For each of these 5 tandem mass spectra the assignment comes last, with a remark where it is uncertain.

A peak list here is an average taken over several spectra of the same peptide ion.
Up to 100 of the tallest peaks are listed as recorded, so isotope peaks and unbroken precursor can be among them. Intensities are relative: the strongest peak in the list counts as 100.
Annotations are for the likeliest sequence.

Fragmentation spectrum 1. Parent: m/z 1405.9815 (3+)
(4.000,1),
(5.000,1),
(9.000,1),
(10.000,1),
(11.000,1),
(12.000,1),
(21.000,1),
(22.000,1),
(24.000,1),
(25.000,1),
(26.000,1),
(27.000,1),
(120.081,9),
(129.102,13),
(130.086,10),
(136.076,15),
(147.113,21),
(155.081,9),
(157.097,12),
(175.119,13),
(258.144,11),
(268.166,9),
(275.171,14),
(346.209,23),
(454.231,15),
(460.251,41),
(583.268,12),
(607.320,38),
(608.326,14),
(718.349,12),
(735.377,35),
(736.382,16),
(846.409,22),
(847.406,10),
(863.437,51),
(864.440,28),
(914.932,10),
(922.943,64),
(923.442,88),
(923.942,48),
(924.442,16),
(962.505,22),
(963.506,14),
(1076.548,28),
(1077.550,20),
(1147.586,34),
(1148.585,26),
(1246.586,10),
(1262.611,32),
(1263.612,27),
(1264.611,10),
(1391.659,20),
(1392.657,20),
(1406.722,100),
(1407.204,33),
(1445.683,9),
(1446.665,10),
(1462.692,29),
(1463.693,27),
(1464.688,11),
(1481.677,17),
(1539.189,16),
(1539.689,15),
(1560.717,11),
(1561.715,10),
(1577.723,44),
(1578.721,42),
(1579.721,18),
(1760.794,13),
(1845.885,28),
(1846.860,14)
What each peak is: 147.113 y1, 275.171 y2, 346.209 y3, 460.251 y4, 607.320 y5, 735.377 y6, 863.437 y7, 962.505 y8, 1076.548 y9, 1147.586 y10, 1262.611 y11, 1391.659 y12, 1462.692 y13, 1577.723 y14, 922.943 y17^2, 129.102 y1-H2O, 130.086 y1-NH3, 258.144 y2-NH3, 718.349 y6-NH3, 846.409 y7-NH3, 155.081 internal-PG, 268.166 internal-PGI, 454.231 internal-PGIDA, 583.268 internal-PGIDAE, 120.081 immonium F, 136.076 immonium Y, 608.326 y5+i, 736.382 y6+i, 847.406 y7-NH3+i, 864.440 y7+i, 923.442 y17^2+i, 923.942 y17^2+2i, 924.442 y17^2+3i, 963.506 y8+i, 1077.550 y9+i, 1148.585 y10+i, 1263.612 y11+i, 1264.611 y11+2i, 1392.657 y12+i, 1463.693 y13+i, 1464.688 y13+2i, 1578.721 y14+i, 1579.721 y14+2i
Best hit: TM[+15.9949]YATLEEAIDAAREEFLADN[+0.9840]PGIDAEDANVQQFNAQK
Certainty: 0.90
Next best: -
Molecular formula: C180H275N47O68S
Backbone bonds with an ion: 15 of 37
From protein: Acidic protein MsyB (msyB, P25738)
Residues: 2-39

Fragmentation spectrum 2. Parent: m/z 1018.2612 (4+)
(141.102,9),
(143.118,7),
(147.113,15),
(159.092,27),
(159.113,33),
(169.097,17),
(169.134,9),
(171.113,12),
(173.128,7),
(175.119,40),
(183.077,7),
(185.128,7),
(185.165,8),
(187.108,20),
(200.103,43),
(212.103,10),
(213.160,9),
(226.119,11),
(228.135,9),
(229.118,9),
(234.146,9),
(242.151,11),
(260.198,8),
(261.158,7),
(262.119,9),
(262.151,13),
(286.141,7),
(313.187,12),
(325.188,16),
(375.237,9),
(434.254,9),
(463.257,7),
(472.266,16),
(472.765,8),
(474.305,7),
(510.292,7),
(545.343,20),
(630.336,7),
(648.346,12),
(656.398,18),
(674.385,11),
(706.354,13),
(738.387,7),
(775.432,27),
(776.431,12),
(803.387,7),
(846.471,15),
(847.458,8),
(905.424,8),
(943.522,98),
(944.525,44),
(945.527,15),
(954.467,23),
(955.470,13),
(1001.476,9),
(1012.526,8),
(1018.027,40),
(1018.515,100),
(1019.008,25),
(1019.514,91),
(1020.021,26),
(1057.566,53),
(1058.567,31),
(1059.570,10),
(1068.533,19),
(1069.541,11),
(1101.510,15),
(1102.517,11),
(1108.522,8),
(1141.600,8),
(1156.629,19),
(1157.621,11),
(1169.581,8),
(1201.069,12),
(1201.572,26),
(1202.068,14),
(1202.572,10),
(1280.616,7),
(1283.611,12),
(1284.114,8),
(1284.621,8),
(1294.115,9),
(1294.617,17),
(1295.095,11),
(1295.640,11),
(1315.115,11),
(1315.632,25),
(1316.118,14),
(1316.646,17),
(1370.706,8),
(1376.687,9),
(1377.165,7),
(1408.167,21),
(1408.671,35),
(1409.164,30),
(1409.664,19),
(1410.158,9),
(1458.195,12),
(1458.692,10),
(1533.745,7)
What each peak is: 175.119 y1, 262.151 y2, 375.237 y3, 474.305 y4, 545.343 y5, 674.385 y6, 775.432 y7, 846.471 y8, 943.522 y9, 472.266 y9^2, 1057.566 y10, 1156.629 y11, 187.108 b2, 648.346 b6, 1283.611 b11, 1001.476 b17^2, 1201.069 b21^2, 1294.115 b22^2, 1408.167 b24^2, 463.257 y9-H2O^2, 169.097 b2-H2O, 630.336 b6-H2O, 159.113 a2, 143.118 internal-AV-CO, 171.113 internal-AV, 185.165 internal-VI-CO, 212.103 internal-NP, 213.160 internal-VI, 228.135 internal-VQ, 229.118 internal-ID, 286.141 internal-IDG, 313.187 internal-VVN, 325.188 internal-PVQ, 159.092 immonium W, 472.765 y9^2+i, 776.431 y7+i, 944.525 y9+i, 945.527 y9+2i, 1058.567 y10+i, 1059.570 y10+2i, 1157.621 y11+i, 1201.572 b21^2+i, 1202.068 b21^2+2i, 1202.572 b21^2+3i, 1284.621 b11+i, 1294.617 b22^2+i, 1408.671 b24^2+i, 1409.164 b24^2+2i, 1409.664 b24^2+3i
Best hit: SVPVQHPM[+15.9949]YIDGQFVTWRGDAWIDVVNPATEAVISR
Certainty: 0.99
Next best: -
Molecular formula: C184H277N49O54S
Backbone bonds with an ion: 18 of 35
From protein: Lactaldehyde dehydrogenase (aldA, P25553)
Residues: 2-37

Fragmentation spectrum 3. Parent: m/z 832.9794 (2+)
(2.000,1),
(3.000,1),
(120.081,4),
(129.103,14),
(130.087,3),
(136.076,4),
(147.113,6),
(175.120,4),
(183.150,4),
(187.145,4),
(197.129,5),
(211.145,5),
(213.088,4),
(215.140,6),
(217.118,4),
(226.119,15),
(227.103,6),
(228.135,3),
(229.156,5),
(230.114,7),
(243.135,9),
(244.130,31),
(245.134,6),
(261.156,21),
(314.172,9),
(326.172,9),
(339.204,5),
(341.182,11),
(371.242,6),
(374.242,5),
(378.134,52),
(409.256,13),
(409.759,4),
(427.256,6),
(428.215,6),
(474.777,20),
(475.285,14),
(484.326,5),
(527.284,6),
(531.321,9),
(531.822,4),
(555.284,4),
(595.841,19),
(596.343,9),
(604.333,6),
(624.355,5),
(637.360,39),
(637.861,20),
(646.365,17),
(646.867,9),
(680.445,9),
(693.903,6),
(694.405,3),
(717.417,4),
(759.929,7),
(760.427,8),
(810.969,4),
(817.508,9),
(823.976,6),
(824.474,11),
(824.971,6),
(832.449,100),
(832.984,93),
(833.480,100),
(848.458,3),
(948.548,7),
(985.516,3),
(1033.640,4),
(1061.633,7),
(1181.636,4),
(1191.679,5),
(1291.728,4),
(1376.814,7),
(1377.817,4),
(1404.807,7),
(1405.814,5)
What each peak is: 147.113 y1, 261.156 y2, 374.242 y3, 475.285 y4, 604.333 y5, 717.417 y6, 848.458 y7, 985.516 y8, 1181.636 y10, 215.140 b2, 371.242 b3, 484.326 b4, 680.445 b6, 817.508 b7, 409.256 b7^2, 948.548 b8, 474.777 b8^2, 1061.633 b9, 531.321 b9^2, 595.841 b10^2, 1291.728 b11, 646.365 b11^2, 1404.807 b12, 759.929 b13^2, 129.103 y1-H2O, 130.087 y1-NH3, 244.130 y2-NH3, 197.129 b2-H2O, 637.360 b11-H2O^2, 693.903 b12-H2O^2, 187.145 a2, 1033.640 a9, 1376.814 a12, 823.976 precursor-H2O^2, 824.474 precursor-NH3^2, 832.984 precursor^2, 183.150 internal-IP-CO, 211.145 internal-IP, 228.135 internal-IN, 243.135 internal-IE, 245.134 internal-MI, 409.759 b7^2+i, 531.822 b9^2+i, 596.343 b10^2+i, 637.861 b11-H2O^2+i, 646.867 b11^2+i, 694.405 b12-H2O^2+i, 760.427 b13^2+i, 824.971 precursor-NH3^2+i, 833.480 precursor^2+i, 1377.817 a12+i, 1405.814 b12+i
Best hit: TIRIPVHMIETINK
Certainty: 0.99
Next best: -
Molecular formula: C74H129N21O20S
Backbone bonds with an ion: 11 of 13
From protein: RNA polymerase sigma factor RpoD (rpoD, P00579)
Residues: 449-462

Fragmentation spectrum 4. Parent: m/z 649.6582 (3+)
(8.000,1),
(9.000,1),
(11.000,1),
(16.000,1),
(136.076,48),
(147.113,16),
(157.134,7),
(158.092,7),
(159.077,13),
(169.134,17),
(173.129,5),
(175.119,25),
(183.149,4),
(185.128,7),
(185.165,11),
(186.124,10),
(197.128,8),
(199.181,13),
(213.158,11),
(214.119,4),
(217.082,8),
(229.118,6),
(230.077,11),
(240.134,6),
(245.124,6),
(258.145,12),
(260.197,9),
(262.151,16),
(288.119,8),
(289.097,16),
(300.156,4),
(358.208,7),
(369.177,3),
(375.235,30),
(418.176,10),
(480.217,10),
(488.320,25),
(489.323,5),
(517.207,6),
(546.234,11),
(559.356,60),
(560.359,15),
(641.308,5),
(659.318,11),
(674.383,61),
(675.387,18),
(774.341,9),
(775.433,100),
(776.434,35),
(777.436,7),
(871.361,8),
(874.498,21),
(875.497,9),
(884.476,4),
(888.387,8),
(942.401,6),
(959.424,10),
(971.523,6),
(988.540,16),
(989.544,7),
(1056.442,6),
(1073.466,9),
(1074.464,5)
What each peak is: 175.119 y1, 262.151 y2, 375.235 y3, 488.320 y4, 559.356 y5, 674.383 y6, 775.433 y7, 874.498 y8, 988.540 y9, 159.077 b2, 258.145 b3, 418.176 b4, 546.234 b5, 659.318 b6, 774.341 b7, 888.387 b8, 959.424 b9, 1073.466 b10, 158.092 y1-NH3, 245.124 y2-NH3, 358.208 y3-NH3, 971.523 y9-NH3, 240.134 b3-H2O, 641.308 b6-H2O, 871.361 b8-NH3, 942.401 b9-NH3, 1056.442 b10-NH3, 157.134 internal-AI-CO, 185.128 internal-AI, 186.124 internal-NV-CO, 214.119 internal-NV, 217.082 internal-TD, 229.118 internal-LD, 230.077 internal-DN, 288.119 internal-TDA, 289.097 internal-C[+57.0215]Q, 300.156 internal-DAI, 517.207 internal-C[+57.0215]QLD, 489.323 y4+i, 560.359 y5+i, 675.387 y6+i, 776.434 y7+i, 777.436 y7+2i, 875.497 y8+i, 989.544 y9+i, 1074.464 b10+i
Best hit: TGVC[+57.0215]QLDNANVTDAILSR
Certainty: 0.99
Next best: -
Molecular formula: C79H135N25O30S
Backbone bonds with an ion: 16 of 17
From protein: Phytase AppA (appA, P07102)
Residues: 152-169

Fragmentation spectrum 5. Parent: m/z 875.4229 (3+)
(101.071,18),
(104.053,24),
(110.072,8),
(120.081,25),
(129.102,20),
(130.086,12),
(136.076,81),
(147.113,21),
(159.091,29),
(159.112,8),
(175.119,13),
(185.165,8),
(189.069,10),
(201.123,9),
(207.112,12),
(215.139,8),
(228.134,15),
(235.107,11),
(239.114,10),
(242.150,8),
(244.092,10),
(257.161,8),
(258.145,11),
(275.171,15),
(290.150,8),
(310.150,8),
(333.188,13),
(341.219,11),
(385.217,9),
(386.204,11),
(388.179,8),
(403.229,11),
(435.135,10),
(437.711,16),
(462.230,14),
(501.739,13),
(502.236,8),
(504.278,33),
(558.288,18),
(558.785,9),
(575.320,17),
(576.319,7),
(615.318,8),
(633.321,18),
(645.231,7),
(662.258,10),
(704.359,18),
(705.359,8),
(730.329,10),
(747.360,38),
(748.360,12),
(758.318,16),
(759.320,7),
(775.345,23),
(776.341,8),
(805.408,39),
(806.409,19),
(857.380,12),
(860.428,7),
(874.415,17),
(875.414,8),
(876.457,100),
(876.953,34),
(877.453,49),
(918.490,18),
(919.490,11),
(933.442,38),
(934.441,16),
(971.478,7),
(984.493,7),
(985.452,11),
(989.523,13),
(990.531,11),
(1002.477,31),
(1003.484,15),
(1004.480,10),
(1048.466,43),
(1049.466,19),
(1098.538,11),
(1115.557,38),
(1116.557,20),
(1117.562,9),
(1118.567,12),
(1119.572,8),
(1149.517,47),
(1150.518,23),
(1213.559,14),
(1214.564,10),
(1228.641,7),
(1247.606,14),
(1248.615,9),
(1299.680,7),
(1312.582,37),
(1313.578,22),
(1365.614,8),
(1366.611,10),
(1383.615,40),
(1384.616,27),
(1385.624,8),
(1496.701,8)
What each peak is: 175.119 y1, 333.188 y3, 462.230 y4, 575.320 y5, 704.359 y6, 805.408 y7, 918.490 y8, 989.523 y9, 1118.567 y10, 1247.606 y11, 388.179 b4, 558.288 y5-NH3, 159.112 a2, 875.414 precursor^3, 104.053 immonium M, 576.319 y5+i, 705.359 y6+i, 806.409 y7+i, 919.490 y8+i, 990.531 y9+i, 1119.572 y10+i, 1248.615 y11+i
Best hit: SVNSMGLGIM[+15.9949]GGGSLEEALTELETGR
Certainty: 0.55
Next best: SVNSM[+15.9949]GLGIMGGGSLEEALTELETGR (confidence 0.45)
The doubt is over which residue is modified.
From protein: NADH-quinone oxidoreductase subunit G (nuoG, P33602)
Residues: 535-560

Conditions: The sample is from Escherichia coli. Note that fragmentation was by HCD.